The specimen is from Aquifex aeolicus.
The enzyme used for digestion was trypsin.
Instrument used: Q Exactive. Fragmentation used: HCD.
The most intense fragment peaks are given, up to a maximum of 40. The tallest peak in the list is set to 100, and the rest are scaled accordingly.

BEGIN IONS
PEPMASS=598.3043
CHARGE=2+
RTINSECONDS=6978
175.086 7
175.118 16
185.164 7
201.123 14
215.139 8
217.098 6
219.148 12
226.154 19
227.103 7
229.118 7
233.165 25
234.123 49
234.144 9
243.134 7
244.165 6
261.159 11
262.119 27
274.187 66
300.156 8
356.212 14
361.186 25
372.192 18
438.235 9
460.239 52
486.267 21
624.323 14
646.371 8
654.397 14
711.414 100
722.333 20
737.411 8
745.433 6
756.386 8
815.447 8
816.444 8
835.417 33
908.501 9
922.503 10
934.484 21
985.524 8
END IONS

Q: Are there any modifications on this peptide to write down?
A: None.

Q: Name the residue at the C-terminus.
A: That is lysine (K).

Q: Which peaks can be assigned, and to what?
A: 234.144 y2+, 460.239 y4+, 722.333 y6+, 835.417 y7+, 934.484 y8+, 262.119 b2+, 361.186 b3+, 234.123 a2+

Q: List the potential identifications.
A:
  NFVIFDPESK 0.99

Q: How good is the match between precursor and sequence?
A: With a calculated m/z of 598.3033, the error comes to +1.6 ppm.

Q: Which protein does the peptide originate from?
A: Probable inorganic carbon transporter subunit DabA (dabA, O67026), residues 978 to 987.